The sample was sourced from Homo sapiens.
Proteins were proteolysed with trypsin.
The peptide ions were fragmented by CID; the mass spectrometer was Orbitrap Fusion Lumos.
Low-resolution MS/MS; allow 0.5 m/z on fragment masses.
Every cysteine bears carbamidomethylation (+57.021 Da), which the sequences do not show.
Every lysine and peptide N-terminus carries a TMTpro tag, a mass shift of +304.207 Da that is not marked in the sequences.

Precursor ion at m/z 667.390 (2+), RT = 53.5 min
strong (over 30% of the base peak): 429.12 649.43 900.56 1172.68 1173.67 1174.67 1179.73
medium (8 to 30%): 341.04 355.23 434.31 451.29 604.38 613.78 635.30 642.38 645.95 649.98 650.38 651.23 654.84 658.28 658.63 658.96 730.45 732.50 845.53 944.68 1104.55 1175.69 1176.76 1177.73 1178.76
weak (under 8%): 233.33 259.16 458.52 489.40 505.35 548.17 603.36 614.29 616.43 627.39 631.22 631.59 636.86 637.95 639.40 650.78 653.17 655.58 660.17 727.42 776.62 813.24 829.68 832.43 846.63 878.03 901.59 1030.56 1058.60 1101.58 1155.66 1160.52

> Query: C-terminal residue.
Arginine, written R.

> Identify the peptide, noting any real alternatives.
EAVQLVNTR, 99%

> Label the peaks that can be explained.
* 259.16 = y(2)-NH3+
* 434.31 = b(1)+
* 489.40 = y(4)+
* 505.35 = b(2)+
* 604.38 = b(3)+
* 658.28 = precursor-H2O++
* 730.45 = y(6)+
* 732.50 = b(4)+
* 845.53 = b(5)+
* 846.63 = b(5)+ 13C
* 900.56 = y(8)+
* 901.59 = y(8)+ 13C
* 944.68 = b(6)+
* 1058.60 = b(7)+